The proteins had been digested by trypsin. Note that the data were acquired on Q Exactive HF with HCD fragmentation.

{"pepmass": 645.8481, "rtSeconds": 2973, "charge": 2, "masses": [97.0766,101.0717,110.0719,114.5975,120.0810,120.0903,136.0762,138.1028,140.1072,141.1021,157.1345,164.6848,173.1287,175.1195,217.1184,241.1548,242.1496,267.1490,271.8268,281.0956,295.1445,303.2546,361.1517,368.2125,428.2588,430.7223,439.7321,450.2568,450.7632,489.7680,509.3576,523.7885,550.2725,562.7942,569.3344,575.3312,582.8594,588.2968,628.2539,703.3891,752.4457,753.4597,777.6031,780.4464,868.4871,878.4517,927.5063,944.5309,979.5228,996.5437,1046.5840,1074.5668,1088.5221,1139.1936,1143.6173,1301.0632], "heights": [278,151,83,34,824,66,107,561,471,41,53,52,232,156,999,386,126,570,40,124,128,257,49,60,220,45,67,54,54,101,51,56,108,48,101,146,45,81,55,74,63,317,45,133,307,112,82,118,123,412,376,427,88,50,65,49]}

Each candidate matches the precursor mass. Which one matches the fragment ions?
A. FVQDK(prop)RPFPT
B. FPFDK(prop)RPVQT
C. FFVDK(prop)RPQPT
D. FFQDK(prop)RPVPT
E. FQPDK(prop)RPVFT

FFQDK(prop)RPVPT, listed as D.

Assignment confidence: probable
Fragment ions: 217.12 is y2, 120.08 is immonium F, 267.15 is a2, 1074.57 is b8, 996.54 is y8, 1046.58 is a8, 753.46 is y6, 868.49 is y7, 101.07 is immonium Q, 295.14 is b2, 979.52 is y8-NH3, 878.45 is b6, 569.33 is y5, 489.77 is y8-H2O 2+, 439.73 is b6 2+, 1143.62 is y9, 430.72 is b6-H2O 2+